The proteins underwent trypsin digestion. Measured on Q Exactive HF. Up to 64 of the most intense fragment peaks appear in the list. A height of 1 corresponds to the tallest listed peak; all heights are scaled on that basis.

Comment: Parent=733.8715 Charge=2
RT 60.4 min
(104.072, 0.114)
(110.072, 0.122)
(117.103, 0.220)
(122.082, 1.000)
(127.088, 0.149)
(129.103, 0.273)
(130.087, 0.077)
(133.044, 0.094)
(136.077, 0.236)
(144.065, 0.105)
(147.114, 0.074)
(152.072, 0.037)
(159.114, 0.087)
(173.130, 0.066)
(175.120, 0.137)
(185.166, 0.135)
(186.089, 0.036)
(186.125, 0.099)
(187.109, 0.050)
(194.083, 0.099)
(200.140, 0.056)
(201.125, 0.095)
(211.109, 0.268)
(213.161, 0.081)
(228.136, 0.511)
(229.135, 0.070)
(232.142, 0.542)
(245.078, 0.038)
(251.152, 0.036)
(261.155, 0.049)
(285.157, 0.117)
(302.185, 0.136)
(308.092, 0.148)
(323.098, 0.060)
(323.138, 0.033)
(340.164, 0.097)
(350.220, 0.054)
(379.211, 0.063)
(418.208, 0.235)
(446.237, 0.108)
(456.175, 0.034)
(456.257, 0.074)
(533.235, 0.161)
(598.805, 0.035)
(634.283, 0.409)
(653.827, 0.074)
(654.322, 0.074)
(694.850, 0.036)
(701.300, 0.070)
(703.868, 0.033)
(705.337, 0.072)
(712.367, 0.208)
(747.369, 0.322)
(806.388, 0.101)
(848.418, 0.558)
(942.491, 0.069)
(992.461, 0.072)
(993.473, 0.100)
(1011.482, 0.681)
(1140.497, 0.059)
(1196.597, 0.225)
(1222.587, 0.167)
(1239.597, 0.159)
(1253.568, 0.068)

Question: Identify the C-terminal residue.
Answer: R (arginine).

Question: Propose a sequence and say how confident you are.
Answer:
1) VQGK(carb)YTLTDADGR, probability 90%

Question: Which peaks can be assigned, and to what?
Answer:
y1	175.120
y2	232.142
y4	418.208
y5	533.235
y6	634.283
y7	747.369
y8	848.418
y9	1011.482
y11	1239.597
b2	228.136
b3	285.157
b4	456.257
y9-H2O	993.473
y11-NH3	1222.587
b2-NH3	211.109
a2	200.140
internal-QG	186.089
imm(Y)	136.077

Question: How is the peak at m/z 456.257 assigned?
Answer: The signal at m/z 456.257 is annotated b4: the first 4 residues (VQGK), charge 1+.

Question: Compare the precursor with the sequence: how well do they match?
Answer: With a calculated m/z of 733.8653, the error comes to +8.4 ppm.